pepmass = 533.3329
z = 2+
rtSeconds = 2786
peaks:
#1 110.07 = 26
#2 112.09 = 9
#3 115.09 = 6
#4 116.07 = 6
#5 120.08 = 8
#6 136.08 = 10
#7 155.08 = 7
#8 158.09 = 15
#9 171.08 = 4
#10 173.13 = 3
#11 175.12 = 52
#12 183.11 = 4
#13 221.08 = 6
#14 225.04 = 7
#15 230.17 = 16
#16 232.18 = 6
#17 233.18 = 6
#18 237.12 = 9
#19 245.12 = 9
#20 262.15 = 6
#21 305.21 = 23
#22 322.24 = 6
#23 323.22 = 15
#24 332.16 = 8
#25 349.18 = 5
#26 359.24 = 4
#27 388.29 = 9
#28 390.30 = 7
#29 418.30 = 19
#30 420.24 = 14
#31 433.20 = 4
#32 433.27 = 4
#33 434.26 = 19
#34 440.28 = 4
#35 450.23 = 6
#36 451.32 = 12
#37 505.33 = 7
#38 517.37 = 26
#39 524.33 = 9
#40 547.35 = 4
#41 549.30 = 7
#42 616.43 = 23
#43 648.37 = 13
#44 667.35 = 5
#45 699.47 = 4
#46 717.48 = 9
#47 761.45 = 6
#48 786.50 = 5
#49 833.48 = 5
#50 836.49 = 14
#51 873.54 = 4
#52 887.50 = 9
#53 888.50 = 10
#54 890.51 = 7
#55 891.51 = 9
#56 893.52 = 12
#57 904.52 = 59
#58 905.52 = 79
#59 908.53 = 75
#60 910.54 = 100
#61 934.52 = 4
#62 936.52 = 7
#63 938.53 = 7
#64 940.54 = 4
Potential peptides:
1. (tmtpro)-LVVTSSR, 99%
PTMs: a TMTpro tag on the N-terminus; Chemical formula: C40[13C]7H85N11[15N]2O14; Calculated monoisotopic mass: 1064.6514 Da; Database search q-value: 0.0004; Protein match: WD repeat-containing protein 37 (WDR37, Q9Y2I8); Protein's organism: Homo sapiens; Residues whose order the peaks leave open: none
Fragment annotation:
mz,ion
112.09,imm R-NH3
158.09,y1-NH3
175.12,y1
245.12,y2-NH3
262.15,y2
305.21,tag ion
332.16,y3-NH3
349.18,y3
390.30,a1
418.30,b1
433.20,y4-NH3
450.23,y4
517.37,b2
524.33,precursor-H2O^2+
549.30,y5
616.43,b3
648.37,y6
699.47,b4-H2O
717.48,b4
786.50,b5-H2O
873.54,b6-H2O

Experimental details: The specimen is from Homo sapiens. The enzyme used for digestion was trypsin. The spectra come from Orbitrap Exploris 480, and fragmentation was by HCD.